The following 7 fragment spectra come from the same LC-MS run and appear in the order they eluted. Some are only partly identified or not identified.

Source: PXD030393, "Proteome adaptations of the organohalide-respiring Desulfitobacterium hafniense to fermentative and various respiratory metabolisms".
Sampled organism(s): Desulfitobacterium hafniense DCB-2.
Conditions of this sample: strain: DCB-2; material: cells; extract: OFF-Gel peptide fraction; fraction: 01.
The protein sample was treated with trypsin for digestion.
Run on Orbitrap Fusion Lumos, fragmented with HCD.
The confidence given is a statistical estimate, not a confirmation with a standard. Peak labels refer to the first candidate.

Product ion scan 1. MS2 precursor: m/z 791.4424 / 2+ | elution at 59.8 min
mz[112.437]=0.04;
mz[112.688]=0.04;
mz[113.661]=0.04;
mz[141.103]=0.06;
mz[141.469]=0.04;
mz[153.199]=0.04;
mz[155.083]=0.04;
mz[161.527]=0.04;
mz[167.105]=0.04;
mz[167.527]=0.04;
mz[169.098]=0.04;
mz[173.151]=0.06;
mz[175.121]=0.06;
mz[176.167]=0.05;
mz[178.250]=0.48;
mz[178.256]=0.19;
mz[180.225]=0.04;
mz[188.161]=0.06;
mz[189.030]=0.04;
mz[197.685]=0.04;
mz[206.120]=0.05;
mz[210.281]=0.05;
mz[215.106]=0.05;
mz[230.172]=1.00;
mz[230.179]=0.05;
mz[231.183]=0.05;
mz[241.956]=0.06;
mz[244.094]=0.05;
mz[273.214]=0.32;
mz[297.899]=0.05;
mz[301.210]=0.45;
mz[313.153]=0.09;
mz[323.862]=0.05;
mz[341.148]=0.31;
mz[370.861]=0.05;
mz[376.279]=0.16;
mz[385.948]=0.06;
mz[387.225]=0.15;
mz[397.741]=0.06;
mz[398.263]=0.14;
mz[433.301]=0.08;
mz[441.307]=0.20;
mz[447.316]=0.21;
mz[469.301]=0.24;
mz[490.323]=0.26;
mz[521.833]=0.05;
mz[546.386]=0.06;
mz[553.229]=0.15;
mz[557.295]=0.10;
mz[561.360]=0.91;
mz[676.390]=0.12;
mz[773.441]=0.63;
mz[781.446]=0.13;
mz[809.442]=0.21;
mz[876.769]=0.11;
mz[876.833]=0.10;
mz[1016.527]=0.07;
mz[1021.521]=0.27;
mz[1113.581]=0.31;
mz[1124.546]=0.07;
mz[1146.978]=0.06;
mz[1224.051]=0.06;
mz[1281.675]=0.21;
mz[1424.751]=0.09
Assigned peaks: {"int PA-CO": 141.10, "int PG": 155.08, "int PA": 169.10, "cleaved tag": 230.17, "int GGE": 244.09, "a1": 273.21, "b1": 301.21, "int PGGE": 341.15, "y1": 376.28, "y6++": 387.23, "b2": 398.26, "y2": 433.30, "a3": 441.31, "b3": 469.30, "y3": 490.32, "int PGGEPN[Deamidated]": 553.23, "y10++": 557.30, "y4": 561.36, "y5": 676.39, "y6": 773.44, "a7": 781.45, "b7": 809.44, "y9": 1016.53, "b9": 1021.52, "y10": 1113.58, "y12": 1281.68}
Plausible peptides:
#1 [TMT6plex]-APAPGGEPN[Deamidated]AGGK[TMT6plex] 0.99
Modified residues: a TMT 6/10/11-plex tag on the N-terminus, deamidation on N9 and a TMT 6/10/11-plex tag on K13
Intensity explained: 70%
Protein match: Extracellular ligand-binding receptor (Dhaf_4926, B8G0I4)
Order not shown by the fragments: G5-E7

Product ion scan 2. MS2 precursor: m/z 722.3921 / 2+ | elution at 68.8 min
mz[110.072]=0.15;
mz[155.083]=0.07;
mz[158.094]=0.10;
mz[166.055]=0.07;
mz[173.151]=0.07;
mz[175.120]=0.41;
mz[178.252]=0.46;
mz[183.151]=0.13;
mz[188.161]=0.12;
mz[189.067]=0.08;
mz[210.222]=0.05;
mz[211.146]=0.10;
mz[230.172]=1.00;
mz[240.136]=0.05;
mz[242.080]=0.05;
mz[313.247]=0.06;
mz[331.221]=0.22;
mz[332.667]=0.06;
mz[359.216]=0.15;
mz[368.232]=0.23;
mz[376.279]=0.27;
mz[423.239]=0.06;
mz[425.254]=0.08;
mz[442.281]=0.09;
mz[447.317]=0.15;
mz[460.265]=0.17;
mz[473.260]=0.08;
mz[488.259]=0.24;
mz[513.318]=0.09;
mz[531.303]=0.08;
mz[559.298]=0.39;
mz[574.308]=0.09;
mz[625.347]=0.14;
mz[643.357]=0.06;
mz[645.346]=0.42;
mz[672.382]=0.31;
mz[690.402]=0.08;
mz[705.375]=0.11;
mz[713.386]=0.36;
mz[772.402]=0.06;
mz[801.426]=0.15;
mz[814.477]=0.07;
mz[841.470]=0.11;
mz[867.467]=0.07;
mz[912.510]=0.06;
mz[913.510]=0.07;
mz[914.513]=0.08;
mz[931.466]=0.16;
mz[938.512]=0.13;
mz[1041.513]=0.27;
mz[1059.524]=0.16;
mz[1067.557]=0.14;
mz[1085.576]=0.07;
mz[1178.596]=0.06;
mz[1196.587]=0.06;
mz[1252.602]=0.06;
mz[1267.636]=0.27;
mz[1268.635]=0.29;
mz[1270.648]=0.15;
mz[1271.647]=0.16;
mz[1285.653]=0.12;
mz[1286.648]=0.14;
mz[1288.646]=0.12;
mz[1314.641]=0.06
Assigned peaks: -
Plausible peptides: no reliable match

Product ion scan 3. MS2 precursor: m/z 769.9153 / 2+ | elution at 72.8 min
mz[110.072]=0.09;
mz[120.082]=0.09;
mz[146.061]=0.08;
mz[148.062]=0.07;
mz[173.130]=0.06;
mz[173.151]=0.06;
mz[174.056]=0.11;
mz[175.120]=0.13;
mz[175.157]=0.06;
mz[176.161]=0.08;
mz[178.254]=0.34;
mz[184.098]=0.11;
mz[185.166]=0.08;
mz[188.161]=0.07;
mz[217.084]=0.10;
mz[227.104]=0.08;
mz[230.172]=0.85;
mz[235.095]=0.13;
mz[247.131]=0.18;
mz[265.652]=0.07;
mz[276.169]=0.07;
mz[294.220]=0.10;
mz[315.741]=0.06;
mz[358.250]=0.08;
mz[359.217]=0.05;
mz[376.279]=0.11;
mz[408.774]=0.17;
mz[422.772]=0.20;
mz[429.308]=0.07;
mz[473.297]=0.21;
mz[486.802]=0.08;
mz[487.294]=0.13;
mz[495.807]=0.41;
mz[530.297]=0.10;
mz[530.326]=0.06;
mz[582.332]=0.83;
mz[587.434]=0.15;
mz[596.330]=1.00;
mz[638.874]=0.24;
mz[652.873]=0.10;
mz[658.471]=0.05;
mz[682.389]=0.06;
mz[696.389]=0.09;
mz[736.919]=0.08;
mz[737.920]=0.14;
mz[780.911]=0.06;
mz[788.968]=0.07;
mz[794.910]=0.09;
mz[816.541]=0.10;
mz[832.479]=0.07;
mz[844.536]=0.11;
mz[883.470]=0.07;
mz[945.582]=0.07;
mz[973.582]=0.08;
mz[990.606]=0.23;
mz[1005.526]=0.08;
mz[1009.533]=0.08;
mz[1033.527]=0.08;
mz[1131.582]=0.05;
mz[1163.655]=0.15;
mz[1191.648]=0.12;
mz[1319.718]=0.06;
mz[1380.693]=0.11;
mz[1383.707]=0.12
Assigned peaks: {"y1": 148.06, "y2-H2O": 217.08, "cleaved tag": 230.17, "y2": 235.10, "b4++": 422.77, "b5++": 487.29, "b1": 587.43, "b6++": 596.33, "b7++": 652.87, "b2": 658.47, "b8++": 696.39, "a4": 816.54, "b4": 844.54, "a5": 945.58, "b5": 973.58, "a6": 1163.66, "b6": 1191.65}
Plausible peptides:
#1 [TMT6plex]-K[TMT6plex]AGEEW[Dioxidation]LSE 0.90
Modified residues: a TMT 6/10/11-plex tag on the N-terminus, a TMT 6/10/11-plex tag on K1 and dioxidation on W6
Intensity explained: 38%
Protein match: Nucleoside diphosphate kinase (ndk, B8FZD1)
Order not shown by the fragments: G3-E4

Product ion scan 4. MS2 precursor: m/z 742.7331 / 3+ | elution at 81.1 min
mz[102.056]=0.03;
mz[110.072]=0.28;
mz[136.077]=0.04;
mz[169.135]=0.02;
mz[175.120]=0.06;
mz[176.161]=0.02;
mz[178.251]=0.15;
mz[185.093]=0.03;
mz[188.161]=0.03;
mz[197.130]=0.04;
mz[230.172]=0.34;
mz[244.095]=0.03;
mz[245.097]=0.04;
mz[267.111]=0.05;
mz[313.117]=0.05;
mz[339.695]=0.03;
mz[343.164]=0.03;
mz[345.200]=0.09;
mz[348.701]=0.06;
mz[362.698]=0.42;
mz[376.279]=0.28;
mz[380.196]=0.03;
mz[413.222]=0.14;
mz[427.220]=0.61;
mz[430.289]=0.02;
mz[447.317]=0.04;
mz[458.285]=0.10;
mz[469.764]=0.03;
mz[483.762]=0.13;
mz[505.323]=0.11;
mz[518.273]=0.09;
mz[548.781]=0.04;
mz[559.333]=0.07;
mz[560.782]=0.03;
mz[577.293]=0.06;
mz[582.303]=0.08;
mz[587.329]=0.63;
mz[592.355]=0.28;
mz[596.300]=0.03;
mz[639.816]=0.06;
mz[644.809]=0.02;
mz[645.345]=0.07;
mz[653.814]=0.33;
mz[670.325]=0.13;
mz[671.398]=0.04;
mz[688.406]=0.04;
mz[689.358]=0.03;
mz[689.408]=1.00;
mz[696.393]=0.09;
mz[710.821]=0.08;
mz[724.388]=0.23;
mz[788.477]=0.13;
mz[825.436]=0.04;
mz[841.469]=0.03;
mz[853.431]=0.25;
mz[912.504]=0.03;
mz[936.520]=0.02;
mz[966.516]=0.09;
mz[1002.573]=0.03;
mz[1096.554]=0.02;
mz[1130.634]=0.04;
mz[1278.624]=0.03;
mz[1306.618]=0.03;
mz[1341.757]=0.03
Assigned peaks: -
Plausible peptides: none found

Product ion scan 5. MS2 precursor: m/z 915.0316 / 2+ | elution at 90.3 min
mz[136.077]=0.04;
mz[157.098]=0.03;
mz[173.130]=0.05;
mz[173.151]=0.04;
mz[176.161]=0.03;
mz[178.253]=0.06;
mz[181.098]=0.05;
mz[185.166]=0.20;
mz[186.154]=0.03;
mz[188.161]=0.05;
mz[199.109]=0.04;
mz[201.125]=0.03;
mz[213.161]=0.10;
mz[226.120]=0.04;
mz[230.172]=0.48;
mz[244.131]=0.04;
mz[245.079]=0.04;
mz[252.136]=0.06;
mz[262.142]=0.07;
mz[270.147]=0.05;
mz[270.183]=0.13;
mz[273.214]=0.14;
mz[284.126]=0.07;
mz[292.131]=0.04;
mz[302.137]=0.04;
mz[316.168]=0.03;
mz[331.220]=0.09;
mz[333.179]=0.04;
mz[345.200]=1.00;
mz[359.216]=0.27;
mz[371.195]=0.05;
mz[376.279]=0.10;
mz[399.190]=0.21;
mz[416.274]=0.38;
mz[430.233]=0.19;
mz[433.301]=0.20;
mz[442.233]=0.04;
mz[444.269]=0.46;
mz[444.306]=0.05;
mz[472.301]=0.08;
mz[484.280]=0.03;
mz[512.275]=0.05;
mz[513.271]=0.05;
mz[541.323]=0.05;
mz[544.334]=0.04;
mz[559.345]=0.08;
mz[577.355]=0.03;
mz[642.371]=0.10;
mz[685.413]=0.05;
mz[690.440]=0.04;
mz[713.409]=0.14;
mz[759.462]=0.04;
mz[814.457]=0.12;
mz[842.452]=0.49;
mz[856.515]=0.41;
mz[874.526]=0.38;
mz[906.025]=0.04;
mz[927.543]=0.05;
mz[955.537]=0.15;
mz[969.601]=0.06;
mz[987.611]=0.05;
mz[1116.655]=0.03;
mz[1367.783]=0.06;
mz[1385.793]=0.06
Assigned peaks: -
Plausible peptides: unknown

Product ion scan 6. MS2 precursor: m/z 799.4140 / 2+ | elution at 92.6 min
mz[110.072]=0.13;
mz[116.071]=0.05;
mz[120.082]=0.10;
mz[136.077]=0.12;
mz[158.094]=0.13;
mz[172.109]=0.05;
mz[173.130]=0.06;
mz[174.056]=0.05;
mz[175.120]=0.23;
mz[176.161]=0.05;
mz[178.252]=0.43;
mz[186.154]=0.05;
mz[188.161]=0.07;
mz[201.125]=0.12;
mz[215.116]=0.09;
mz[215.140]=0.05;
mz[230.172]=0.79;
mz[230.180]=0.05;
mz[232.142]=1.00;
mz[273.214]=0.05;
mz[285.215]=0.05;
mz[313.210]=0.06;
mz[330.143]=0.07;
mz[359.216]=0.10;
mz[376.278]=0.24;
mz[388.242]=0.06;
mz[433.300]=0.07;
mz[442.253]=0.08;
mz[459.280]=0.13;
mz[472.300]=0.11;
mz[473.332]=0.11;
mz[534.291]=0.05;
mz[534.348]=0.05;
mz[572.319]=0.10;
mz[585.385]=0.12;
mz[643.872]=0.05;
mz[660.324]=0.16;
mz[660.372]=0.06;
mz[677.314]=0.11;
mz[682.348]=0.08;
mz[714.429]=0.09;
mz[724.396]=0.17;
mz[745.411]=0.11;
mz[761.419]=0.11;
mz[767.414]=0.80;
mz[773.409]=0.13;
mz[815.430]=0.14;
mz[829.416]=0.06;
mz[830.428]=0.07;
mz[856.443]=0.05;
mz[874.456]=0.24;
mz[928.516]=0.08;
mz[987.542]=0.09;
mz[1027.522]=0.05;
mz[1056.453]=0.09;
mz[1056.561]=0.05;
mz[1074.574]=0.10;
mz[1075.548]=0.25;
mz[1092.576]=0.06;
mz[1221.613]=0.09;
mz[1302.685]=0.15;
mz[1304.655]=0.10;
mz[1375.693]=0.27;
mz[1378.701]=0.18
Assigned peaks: {"y1-NH3": 158.09, "y1": 175.12, "y2-NH3": 215.12, "cleaved tag": 230.17, "y2": 232.14, "y3-NH3": 330.14, "b2-CH4SO": 442.25, "b3-CH4SO": 660.32, "y6": 660.37, "y7": 761.42, "prec-CH4SO++": 767.41, "b4-CH4SO": 773.41, "b5-CH4SO": 874.46, "b6-CH4SO": 987.54, "y9-H2O": 1074.57, "y9-NH3": 1075.55, "y9": 1092.58, "y10": 1221.61, "b9-CH4SO": 1302.69}
Plausible peptides:
#1 [TMT6plex]-M[Oxidation]EW[Dioxidation]LTLSIDGR 0.90
Modified residues: a TMT 6/10/11-plex tag on the N-terminus, oxidation on M1 and dioxidation on W3
Intensity explained: 51%
Protein match: 4Fe-4S ferredoxin, iron-sulphur binding, conserved site (Dhaf_3777, B8FRN3)
Order not shown by the fragments: W3-L4, L6-D9

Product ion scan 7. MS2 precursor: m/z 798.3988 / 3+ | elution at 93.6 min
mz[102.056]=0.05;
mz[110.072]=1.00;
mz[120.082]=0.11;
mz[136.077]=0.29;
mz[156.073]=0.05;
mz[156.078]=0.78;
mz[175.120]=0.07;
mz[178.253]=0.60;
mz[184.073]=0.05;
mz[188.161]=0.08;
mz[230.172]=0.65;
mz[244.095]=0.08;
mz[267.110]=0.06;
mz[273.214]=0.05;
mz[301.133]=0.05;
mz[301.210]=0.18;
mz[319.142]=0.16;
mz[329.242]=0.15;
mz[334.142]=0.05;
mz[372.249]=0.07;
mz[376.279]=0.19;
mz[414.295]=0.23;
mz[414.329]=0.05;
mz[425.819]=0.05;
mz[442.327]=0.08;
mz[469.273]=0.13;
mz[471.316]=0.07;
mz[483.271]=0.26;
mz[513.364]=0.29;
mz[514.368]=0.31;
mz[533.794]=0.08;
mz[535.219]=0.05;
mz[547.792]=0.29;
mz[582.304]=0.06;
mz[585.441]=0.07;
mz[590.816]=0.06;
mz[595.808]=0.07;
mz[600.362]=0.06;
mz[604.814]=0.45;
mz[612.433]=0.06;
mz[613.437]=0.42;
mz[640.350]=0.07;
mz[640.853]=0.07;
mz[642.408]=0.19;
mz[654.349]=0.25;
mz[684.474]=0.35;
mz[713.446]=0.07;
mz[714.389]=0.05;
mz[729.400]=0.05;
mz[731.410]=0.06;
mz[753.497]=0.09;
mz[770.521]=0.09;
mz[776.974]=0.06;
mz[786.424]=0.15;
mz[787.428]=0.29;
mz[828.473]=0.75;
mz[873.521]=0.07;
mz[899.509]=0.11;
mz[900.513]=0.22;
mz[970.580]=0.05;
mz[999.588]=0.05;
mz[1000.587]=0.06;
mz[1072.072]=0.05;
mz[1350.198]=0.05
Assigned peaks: {"Imm-E": 102.06, "Imm-H": 110.07, "Imm-F": 120.08, "Imm-Y": 136.08, "y1": 156.08, "cleaved tag": 230.17, "int EN": 244.10, "int HE": 267.11, "y2-H2O": 301.13, "y2": 319.14, "b1": 329.24, "a2": 414.33, "b2": 442.33, "b7++": 483.27, "b3": 513.36, "y4": 535.22, "b8++": 547.79, "b9-H2O++": 595.81, "b9++": 604.81, "b4": 642.41, "b10++": 654.35, "b5": 713.45, "b6": 828.47}
Plausible peptides:
#1 [TMT6plex]-VIAEADHENVFLQYDTYH 0.99
Modified residues: a TMT 6/10/11-plex tag on the N-terminus
Intensity explained: 55%
Protein match: Hydroxypyruvate isomerase (Dhaf_1174, B8G117)
Order not shown by the fragments: F11-Y14, D15-T16